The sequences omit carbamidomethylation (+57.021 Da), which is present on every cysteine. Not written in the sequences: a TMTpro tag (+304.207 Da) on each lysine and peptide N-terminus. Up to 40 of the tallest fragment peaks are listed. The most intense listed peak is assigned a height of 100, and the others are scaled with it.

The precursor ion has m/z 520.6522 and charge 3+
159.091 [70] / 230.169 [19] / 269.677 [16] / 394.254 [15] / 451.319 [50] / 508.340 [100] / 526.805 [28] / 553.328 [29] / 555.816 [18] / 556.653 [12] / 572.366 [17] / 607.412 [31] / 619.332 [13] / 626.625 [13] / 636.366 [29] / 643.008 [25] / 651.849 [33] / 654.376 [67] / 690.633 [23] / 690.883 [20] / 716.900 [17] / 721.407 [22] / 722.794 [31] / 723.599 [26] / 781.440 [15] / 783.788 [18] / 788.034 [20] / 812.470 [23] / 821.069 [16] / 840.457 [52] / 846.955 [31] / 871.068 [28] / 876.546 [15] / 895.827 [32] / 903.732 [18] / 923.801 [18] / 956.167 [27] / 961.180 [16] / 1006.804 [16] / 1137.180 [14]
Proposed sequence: TFTWLVGK
Reliability: 99%
Formula: C63[13C]14H120N12[15N]4O17 | Calculated mass: 1558.9368 Da | Mass error: -1.3 ppm | Share of listed intensity explained: 40% | Bond coverage: 6 of 7 | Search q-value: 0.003 | Neutral mass: 1558.935 Da
What each peak is:
159.091  immonium W
451.319  y1
508.340  y2
553.328  b2
607.412  y3
636.366  b3-H2O
654.376  b3
840.457  b4

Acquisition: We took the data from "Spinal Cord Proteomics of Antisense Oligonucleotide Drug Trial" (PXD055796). The sample was prepared from Homo sapiens. Experimental condition: run type: fraction series; material: spinal cord tissue; extract: high-pH reversed-phase peptide fraction; fraction: 49. Protein digestion was performed with trypsin. The mass spectrometer used was Orbitrap Astral, with HCD as the fragmentation method.